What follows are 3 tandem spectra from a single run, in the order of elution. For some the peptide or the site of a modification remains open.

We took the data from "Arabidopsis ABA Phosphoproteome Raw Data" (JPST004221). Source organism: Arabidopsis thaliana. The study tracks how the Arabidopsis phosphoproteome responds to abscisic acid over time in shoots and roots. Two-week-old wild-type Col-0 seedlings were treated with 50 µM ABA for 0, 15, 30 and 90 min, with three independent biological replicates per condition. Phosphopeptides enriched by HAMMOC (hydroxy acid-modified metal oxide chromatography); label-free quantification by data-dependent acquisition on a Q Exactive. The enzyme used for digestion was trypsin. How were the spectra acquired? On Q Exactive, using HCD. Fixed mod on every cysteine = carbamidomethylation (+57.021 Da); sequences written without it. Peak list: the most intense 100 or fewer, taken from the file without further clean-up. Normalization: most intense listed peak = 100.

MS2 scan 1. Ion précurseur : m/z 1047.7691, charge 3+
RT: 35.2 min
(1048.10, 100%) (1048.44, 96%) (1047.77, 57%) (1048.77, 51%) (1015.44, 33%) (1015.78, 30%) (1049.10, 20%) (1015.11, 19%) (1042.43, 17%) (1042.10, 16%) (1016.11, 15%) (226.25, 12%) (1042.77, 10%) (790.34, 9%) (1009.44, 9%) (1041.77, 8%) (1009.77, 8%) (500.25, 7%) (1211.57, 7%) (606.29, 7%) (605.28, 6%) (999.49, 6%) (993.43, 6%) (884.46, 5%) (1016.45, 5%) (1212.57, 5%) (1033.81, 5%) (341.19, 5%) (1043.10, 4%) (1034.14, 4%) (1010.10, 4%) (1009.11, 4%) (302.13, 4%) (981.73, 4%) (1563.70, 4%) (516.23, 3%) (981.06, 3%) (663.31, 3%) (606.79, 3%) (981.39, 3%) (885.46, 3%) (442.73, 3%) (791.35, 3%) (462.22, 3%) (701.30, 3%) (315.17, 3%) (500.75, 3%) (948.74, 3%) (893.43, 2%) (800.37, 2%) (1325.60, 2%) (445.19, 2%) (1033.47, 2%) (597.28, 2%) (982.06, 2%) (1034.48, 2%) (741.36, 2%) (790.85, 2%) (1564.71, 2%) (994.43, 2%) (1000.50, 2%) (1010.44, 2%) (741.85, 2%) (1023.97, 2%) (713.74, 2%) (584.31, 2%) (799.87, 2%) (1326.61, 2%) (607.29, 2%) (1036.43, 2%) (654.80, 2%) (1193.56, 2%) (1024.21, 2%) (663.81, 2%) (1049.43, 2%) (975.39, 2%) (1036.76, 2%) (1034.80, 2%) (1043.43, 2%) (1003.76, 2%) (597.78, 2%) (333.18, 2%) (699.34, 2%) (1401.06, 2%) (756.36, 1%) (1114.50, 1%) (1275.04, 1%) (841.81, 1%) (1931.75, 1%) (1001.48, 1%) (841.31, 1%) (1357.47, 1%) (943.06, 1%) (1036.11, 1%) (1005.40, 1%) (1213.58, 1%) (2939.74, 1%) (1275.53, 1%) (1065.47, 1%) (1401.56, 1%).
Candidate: TVNYDS(+79.97)HDETDSVSSVNPDN(+0.98)GKDKDHGK, probability 90%
Modifications: phosphorylation on S6 and deamidation on N20; Matched intensity: 76%
Annotated peaks: {"302.13": "internal DSV", "315.17": "b3+", "341.19": "y3+", "442.73": "y8++", "500.25": "y9++", "500.75": "y9++ isotope", "584.31": "y5+", "597.28": "y11-H2O++", "597.78": "y11-H2O++ isotope", "606.29": "y11++", "606.79": "y11++ isotope", "607.29": "y11++ 2nd isotope", "654.80": "y12-NH3++", "663.31": "y12++", "663.81": "y12++ isotope", "699.34": "y6+", "713.74": "b12-H2O++", "756.36": "y14++", "799.87": "y15++", "800.37": "y15++ isotope", "884.46": "y8+", "885.46": "y8+ isotope", "981.06": "y26+++", "999.49": "y9+", "1000.50": "y9+ isotope", "1005.40": "b18-H2O++", "1015.11": "precursor-H3PO4+++", "1015.44": "precursor-H3PO4+++ isotope", "1015.78": "precursor-H3PO4+++ 2nd isotope", "1016.11": "precursor-H3PO4+++ 3rd isotope", "1041.77": "precursor-H2O+++", "1042.10": "precursor-H2O+++ isotope", "1042.43": "precursor-H2O+++ 2nd isotope", "1042.77": "precursor-H2O+++ 3rd isotope", "1047.77": "precursor+++", "1048.10": "precursor+++ isotope", "1048.44": "precursor+++ 2nd isotope", "1048.77": "precursor+++ 3rd isotope", "1065.47": "y20++", "1114.50": "y10+", "1193.56": "y11-H2O+", "1211.57": "y11+", "1212.57": "y11+ isotope", "1213.58": "y11+ 2nd isotope", "1275.04": "y23++", "1275.53": "y23++ isotope", "1325.60": "y12+", "1326.61": "y12+ isotope", "1357.47": "b11+", "1401.06": "b25++", "1401.56": "b25++ isotope"}

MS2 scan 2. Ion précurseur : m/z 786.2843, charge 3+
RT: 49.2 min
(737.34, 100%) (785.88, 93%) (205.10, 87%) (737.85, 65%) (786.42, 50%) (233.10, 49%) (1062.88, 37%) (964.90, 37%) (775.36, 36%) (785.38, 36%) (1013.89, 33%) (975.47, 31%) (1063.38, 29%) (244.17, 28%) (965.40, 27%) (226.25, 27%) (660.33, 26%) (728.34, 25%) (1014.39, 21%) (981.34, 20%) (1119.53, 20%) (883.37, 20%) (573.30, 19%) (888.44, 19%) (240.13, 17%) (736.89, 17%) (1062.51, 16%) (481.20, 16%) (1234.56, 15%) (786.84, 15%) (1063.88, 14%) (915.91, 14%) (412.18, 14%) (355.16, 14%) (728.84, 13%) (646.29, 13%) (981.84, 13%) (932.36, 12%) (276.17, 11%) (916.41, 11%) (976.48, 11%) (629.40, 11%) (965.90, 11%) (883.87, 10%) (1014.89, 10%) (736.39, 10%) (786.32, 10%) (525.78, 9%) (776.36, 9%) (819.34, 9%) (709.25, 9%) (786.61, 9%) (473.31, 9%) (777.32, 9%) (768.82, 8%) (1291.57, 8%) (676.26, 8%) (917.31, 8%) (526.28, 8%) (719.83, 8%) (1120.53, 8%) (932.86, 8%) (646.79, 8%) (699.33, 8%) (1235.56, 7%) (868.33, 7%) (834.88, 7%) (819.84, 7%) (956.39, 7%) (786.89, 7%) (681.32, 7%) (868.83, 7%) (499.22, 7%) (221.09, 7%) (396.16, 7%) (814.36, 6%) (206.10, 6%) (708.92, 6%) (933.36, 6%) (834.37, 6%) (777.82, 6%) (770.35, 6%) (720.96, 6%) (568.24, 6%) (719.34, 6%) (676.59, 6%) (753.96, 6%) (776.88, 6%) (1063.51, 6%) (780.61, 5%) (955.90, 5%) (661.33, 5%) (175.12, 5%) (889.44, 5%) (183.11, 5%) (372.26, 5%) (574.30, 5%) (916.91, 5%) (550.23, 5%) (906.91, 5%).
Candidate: TMYGATGDGS(+79.97)S(+79.97)S(+79.97)DEEGVTKPK, probability 95%
Modifications: phosphorylation on S10, phosphorylation on S11 and phosphorylation on S12; Matched intensity: 28%
Annotated peaks: {"205.10": "a2+", "206.10": "a2+ isotope", "233.10": "b2+", "244.17": "y2+", "372.26": "y3+", "396.16": "b3+", "473.31": "y4+", "629.40": "y6+", "708.92": "y19+++", "709.25": "y19+++ isotope", "780.61": "precursor-NH3+++", "868.33": "y16-H3PO4++", "868.83": "y16-H3PO4++ isotope", "917.31": "y16++", "932.36": "y18-H3PO4++", "932.86": "y18-H3PO4++ isotope", "933.36": "y18-H3PO4++ 2nd isotope", "981.34": "y18++", "981.84": "y18++ isotope", "1013.89": "y19-H3PO4++", "1014.39": "y19-H3PO4++ isotope", "1014.89": "y19-H3PO4++ 2nd isotope", "1062.88": "y19++", "1063.38": "y19++ isotope", "1063.88": "y19++ 2nd isotope"}

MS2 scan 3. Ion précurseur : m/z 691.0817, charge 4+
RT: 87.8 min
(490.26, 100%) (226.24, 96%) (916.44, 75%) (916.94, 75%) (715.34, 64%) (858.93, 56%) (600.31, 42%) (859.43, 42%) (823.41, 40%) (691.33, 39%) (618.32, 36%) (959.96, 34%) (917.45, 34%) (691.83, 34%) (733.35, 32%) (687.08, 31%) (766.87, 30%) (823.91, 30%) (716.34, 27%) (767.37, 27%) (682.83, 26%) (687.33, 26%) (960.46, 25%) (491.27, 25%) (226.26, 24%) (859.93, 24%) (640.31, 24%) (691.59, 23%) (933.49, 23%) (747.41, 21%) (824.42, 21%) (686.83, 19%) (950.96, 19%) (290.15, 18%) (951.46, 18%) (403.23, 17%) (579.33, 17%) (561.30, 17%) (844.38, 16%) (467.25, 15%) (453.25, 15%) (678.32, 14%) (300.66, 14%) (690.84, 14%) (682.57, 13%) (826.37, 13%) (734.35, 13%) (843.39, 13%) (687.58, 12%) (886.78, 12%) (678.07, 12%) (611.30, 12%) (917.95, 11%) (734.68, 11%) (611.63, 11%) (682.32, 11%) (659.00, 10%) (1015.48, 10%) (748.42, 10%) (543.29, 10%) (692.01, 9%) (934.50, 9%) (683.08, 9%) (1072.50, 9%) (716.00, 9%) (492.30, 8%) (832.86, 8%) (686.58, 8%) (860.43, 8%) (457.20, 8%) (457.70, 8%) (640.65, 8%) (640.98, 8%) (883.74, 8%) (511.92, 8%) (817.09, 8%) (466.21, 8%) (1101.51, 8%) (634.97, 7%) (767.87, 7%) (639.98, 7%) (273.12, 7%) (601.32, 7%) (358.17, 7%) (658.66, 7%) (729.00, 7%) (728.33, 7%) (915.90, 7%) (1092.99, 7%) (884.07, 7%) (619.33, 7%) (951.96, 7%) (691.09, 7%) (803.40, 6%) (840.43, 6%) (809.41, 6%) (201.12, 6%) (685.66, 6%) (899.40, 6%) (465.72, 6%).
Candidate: IGIAHSPAWFEAHDLADS(-18.01)QDGASIDR, probability 50% or IGIAHSPAWFEAHDLADSQD(-18.01)GASIDR, probability 35%
Annotated peaks, taking the likeliest candidate: {"201.12": "internal SI", "273.12": "y2-NH3+", "290.15": "y2+", "300.66": "y6-H2O++", "358.17": "y7-H2O++", "403.23": "y3+", "457.20": "y9-NH3++", "457.70": "y9-NH3++ isotope", "465.72": "y9++", "467.25": "b9++", "490.26": "y4+", "491.27": "y4+ isotope", "492.30": "b5+", "543.29": "y5-H2O+", "561.30": "y5+", "579.33": "b6+", "600.31": "y6-H2O+", "601.32": "y6-H2O+ isotope", "611.30": "b17+++", "611.63": "b17+++ isotope", "618.32": "y6+", "619.33": "y6+ isotope", "686.58": "precursor-H2O++++", "686.83": "precursor-NH3++++", "687.08": "precursor-NH3++++ isotope", "687.33": "precursor-NH3++++ 2nd isotope", "687.58": "precursor-NH3++++ 3rd isotope", "715.34": "b20+++", "728.33": "y20+++", "733.35": "y7+", "734.35": "y7+ isotope", "747.41": "b8+", "748.42": "b8+ isotope", "766.87": "b14++", "767.37": "b14++ isotope", "767.87": "b14++ 2nd isotope", "823.41": "b15++", "823.91": "b15++ isotope", "824.42": "b15++ 2nd isotope", "832.86": "y16-NH3++", "843.39": "y8-H2O+", "844.38": "y8-NH3+", "858.93": "b16++", "859.43": "b16++ isotope", "859.93": "b16++ 2nd isotope", "860.43": "b16++ 3rd isotope", "916.44": "b17++", "916.94": "b17++ isotope", "917.45": "b17++ 2nd isotope", "917.95": "b17++ 3rd isotope", "933.49": "b9+", "934.50": "b9+ isotope", "950.96": "b18++", "951.46": "b18++ isotope", "951.96": "b18++ 2nd isotope", "1072.50": "b20++"}